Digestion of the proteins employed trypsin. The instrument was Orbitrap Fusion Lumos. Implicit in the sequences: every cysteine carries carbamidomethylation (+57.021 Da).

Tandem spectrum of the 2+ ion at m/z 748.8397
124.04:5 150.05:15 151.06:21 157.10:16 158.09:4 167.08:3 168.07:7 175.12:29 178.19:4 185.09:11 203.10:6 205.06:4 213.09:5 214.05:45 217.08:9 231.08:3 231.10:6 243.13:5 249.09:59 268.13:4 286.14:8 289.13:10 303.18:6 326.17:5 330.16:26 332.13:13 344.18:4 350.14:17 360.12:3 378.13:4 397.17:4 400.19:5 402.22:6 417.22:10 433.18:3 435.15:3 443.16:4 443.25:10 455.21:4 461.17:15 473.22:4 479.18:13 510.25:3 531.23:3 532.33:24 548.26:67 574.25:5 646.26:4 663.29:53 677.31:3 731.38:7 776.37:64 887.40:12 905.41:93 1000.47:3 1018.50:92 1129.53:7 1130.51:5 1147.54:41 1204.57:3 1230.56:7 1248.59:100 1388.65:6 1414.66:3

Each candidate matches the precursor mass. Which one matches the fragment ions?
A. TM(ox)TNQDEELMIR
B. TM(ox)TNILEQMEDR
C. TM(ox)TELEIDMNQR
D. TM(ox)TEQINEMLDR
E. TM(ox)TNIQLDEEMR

Select C (TM(ox)TELEIDMNQR). Count of matched b and y ions: 6 for A, 5 for B, 13 for C, 7 for D and 5 for E.

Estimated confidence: 0.99
Peak annotations:
158.09  y1-17
175.12  y1
185.09  b2-64
231.08  b2-18
243.13  int(EL)
249.09  b2
303.18  y2
326.17  int(TEL-18)
332.13  b3-18
344.18  int(TEL)
350.14  b3
360.12  int(M(ox)TE-18)
378.13  int(M(ox)TE)
400.19  y3-17
417.22  y3
461.17  b4-18
479.18  b4
531.23  y4-17
548.26  y4
574.25  b5-18
646.26  y5-17
663.29  y5
776.37  y6
887.40  y7-18
905.41  y7
1018.50  y8
1129.53  y9-18
1130.51  y9-17
1147.54  y9
1248.59  y10